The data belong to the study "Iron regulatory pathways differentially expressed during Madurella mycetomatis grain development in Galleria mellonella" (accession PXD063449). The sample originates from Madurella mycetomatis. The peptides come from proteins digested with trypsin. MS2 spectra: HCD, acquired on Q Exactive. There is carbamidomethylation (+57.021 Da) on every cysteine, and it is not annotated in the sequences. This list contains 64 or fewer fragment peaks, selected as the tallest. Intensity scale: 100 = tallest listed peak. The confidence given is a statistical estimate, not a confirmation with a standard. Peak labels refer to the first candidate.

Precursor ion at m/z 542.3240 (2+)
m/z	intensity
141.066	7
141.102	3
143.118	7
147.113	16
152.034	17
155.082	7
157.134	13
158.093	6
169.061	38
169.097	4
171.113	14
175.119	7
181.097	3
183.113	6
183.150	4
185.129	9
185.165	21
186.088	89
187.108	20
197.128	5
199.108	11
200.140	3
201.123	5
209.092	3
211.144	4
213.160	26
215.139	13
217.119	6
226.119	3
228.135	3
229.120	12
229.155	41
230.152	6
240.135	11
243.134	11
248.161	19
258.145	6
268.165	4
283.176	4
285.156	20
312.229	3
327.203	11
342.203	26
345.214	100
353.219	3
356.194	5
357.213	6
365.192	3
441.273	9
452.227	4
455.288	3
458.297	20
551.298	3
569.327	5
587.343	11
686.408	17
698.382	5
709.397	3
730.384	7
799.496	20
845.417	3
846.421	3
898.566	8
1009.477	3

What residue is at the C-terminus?
K, lysine.

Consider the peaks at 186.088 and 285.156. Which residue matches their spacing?
gap=99.068; residue=valine (V); residue mass=99.068

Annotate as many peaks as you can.
ion	m/z
y1	147.113
y2	248.161
y3	345.214
y4	458.297
y5	587.343
y6	686.408
y7	799.496
y8	898.566
b2	186.088
b3	285.156
y2-18	230.152
y3-18	327.203
y4-17	441.273
y5-18	569.327
b2-17	169.061
a2	158.093
internal PT-28	171.113
internal PT-18	181.097
internal LP-28	183.150
internal VL-28	185.165
internal PT	199.108
internal QV-28	200.140
internal VE-28	201.123
internal LP	211.144
internal VL	213.160
internal EL-28	215.139
internal QV	228.135
internal VE	229.120
internal EL	243.134
internal VLV	312.229
internal LVE	342.203
internal LVEL	455.288

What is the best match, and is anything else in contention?
GQVLVELPTK (firm)

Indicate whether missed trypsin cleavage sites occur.
None were missed.

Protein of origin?
Fatty acid synthase subunit beta (MMYC01_208574, A0A175W241), residues 1508 to 1517.